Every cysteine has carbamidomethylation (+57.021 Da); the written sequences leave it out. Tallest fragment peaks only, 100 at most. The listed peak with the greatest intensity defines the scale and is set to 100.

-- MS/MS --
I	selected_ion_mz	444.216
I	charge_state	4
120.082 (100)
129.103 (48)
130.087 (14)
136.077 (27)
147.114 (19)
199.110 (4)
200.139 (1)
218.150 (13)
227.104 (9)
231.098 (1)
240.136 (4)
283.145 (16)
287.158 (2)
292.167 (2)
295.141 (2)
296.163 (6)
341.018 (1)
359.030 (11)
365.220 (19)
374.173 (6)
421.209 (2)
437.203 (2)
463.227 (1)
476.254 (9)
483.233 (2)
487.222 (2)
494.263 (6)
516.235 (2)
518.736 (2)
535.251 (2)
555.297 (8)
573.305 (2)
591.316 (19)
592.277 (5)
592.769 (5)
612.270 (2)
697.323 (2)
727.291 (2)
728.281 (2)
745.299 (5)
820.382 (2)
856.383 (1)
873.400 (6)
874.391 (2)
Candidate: FYKEEEKNDPEFAK
Assignment confidence: confident
Modifications: none; Monoisotopic mass: 1772.8257 Da; Matched intensity: 84%; Cleavages seen: 7 of 13; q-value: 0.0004; Protein: Phosphoglycerate kinase 1, chloroplastic (PGK1, Q9LD57); Organism: Arabidopsis thaliana; Measured neutral mass: 1772.835 Da
Interpreted peaks:
120.082	Imm-F
129.103	y1-H2O
130.087	y1-NH3
136.077	Imm-Y
147.114	y1
199.110	PE-CO internal
200.139	y2-H2O
218.150	y2
227.104	PE internal
283.145	a2
287.158	y5-H2O^2+
292.167	YK internal
296.163	y5^2+
365.220	y3
374.173	PEF internal
421.209	YKE internal
476.254	y4-H2O
494.263	y4
516.235	KEEE internal
573.305	y5-H2O
591.316	y5
592.277	b9^2+
697.323	b5
820.382	y7

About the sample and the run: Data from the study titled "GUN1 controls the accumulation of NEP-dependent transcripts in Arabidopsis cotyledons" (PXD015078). Derived from Arabidopsis thaliana. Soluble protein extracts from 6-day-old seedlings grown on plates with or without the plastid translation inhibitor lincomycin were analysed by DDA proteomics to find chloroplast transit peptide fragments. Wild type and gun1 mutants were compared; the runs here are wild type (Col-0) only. Recorded for this sample: strain: Col-0; genotype: wild type; material: seedlings (cotyledons); treatment: none (no lincomycin); time: 6 days after sowing; extract: soluble protein fraction. enzyme=trypsin. Measured on Q Exactive.